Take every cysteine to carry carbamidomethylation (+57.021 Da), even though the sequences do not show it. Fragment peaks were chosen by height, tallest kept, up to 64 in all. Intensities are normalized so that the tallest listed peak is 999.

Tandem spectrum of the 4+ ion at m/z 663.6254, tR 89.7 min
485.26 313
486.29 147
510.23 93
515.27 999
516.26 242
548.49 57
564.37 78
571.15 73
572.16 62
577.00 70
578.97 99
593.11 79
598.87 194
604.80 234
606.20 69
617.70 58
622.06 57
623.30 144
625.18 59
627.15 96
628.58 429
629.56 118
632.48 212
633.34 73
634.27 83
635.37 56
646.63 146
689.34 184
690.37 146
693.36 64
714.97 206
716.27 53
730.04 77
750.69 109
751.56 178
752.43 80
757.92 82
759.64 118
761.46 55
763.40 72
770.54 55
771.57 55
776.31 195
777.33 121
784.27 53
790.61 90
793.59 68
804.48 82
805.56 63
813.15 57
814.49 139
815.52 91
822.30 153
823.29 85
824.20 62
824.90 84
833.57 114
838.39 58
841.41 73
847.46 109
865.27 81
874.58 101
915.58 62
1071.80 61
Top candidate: K[Label:13C(6)15N(2)]LM[Oxidation]ALGPIR[Label:13C(6)15N(4)]LEQDQTTAQLQVQK[Label:13C(6)15N(2)]
How sure: high
Runners-up: none in contention
Modifications: a heavy SILAC label on K1, oxidation on M3, a heavy SILAC label on R9 and a heavy SILAC label on K23; Matched intensity: 19%; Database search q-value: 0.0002; Species: Homo sapiens; Order not fixed by the main ion series: K1-D13, A17-Q18, Q20-V21, Q22-K23
Fragment matches: {"b11(2+) or b17-18(3+)": 628.58, "y7": 822.30, "y5": 623.30, "b14(2+)": 814.49, "b13(2+)": 750.69, "y4": 510.23, "b21(3+)": 790.61, "y7+i": 823.29, "y7-18": 804.48, "b15(2+)": 865.27, "b16(2+)": 915.58}

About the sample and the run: The biological source of the sample is Homo sapiens. Conditions of this sample: strain: RPE-1; material: cell lysate; extract: GFP nanotrap immunoprecipitation; silac channels: GFP (light), GFP-SNX3 (medium), GFP-SNX12 (heavy). Digested with trypsin. Instrument: LTQ Orbitrap Velos, CID. Fragment tolerance: 0.5 m/z.